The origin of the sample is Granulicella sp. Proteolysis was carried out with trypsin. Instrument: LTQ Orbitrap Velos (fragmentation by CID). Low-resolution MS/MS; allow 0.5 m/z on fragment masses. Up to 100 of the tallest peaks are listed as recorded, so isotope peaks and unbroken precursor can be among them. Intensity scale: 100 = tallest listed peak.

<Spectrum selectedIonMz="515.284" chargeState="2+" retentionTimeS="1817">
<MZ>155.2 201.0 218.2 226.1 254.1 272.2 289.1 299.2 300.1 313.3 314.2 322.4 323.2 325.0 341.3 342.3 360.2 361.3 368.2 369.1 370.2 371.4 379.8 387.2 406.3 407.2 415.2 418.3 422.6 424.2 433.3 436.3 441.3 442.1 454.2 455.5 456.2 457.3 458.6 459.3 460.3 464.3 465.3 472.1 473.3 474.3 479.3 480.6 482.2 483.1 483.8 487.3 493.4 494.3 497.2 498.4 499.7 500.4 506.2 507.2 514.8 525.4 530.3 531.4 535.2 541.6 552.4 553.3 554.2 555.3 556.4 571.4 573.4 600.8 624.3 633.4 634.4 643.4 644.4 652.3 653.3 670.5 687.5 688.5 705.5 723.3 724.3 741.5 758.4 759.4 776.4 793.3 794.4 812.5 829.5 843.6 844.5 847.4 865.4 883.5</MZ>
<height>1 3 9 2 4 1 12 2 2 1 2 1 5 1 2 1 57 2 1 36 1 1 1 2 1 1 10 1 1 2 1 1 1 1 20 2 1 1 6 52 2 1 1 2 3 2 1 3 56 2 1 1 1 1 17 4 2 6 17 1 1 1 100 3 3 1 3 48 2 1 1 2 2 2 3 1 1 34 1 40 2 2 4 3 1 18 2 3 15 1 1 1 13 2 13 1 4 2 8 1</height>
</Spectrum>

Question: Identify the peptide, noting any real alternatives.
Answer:
  EAADLAVAAAK | very high

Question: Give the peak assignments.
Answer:
201.0	b2
218.2	y2
254.1	b3-H2O
289.1	y3
360.2	y4
361.3	y4 isotope
369.1	b4-H2O
370.2	b4-H2O isotope
387.2	b4
415.2	y9++
459.3	y5
460.3	y5 isotope
482.2	b5-H2O
483.1	b5-H2O isotope
506.2	p-H2O++
530.3	y6
531.4	y6 isotope
553.3	b6-H2O
554.2	b6-H2O isotope
571.4	b6
643.4	y7
644.4	y7 isotope
652.3	b7-H2O
653.3	b7-H2O isotope
670.5	b7
723.3	b8-H2O
724.3	b8-H2O isotope
758.4	y8
759.4	y8 isotope
794.4	b9-H2O
829.5	y9
865.4	b10-H2O

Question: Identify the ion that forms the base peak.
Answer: What appears at m/z 530.3 is y6, namely the last 6 residues (AVAAAK), charge 1+.

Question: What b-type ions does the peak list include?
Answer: b2, b4, b6 and b7.

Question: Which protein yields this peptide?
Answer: Succinate--CoA ligase [ADP-forming] subunit beta (sucC, A0A7W8E4U5, Granulicella aggregans), residues 379 to 389 (shared; other genes: 1).